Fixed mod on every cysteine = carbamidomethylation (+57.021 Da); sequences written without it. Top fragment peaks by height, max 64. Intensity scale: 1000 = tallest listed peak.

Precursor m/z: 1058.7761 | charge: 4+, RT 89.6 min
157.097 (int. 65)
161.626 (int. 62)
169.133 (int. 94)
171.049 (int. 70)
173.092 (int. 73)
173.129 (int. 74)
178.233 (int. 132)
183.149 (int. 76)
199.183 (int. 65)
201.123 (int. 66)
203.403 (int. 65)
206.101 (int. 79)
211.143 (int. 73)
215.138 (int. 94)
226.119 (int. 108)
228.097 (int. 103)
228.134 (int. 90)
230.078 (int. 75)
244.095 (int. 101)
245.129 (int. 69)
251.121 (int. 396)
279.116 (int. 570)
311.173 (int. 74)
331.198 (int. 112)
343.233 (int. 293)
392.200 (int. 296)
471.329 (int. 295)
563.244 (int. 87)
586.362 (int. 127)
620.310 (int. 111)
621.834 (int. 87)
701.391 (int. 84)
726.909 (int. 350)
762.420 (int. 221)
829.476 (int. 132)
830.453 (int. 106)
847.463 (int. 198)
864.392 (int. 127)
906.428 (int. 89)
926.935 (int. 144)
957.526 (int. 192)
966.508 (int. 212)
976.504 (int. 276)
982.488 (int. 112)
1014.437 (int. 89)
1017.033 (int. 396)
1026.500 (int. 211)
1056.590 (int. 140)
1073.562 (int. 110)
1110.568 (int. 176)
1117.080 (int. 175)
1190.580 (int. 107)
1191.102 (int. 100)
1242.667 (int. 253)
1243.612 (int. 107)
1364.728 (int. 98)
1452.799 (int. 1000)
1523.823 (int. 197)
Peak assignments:
* 1452.80 = y13
* 279.12 = b2
* 251.12 = a2
* 1017.03 = y19++
* 726.91 = y13++
* 392.20 = b3
* 471.33 = y4
* 343.23 = y3
* 976.50 = b8
* 1242.67 = y11
* 762.42 = y14++
* 966.51 = y18++
* 847.46 = b7
* 1523.82 = y14
* 957.53 = y8
* 1117.08 = y21++
* 926.94 = b16++
* 1056.59 = y9
* 829.48 = y7
* 586.36 = y5
* 620.31 = b5
* 1073.56 = y20++
* 830.45 = b7-NH3
* 215.14 = internal-IT
* 228.13 = internal-LN
* 621.83 = y11++
* 701.39 = y6
* 183.15 = internal-PI-CO
* 173.13 = internal-SL-CO
* 211.14 = internal-PI
* 201.12 = internal-SL
Peptide: MFILDKVEGDTCSLNEFSITGSTYAPIGEVQKDDKPVK
Estimated confidence: 0.99
Alternative assignments: nothing close
Calculated monoisotopic mass: 4231.0705 Da; Error: +1.1 ppm; Share of listed intensity explained: 72%; Bond coverage: 20 of 37; Species: Mus musculus; Order taken from the database: M1-F2, L4-D5, K6-V7, G9-E16, G21-Y24, P26-I27, G28-E29, P36-K38

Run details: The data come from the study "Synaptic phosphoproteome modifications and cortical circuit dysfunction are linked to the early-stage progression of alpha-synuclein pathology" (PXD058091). The specimen is from Mus musculus. Experimental condition: strain: C57; material: sensorimotor cortex homogenate; treatment: alpha-synuclein preformed fibrils; time: 3 months post-injection; extract: phosphopeptide enrichment (PolyMAC). Proteins were cut into peptides with trypsin. Measured on Orbitrap Fusion Lumos (HCD).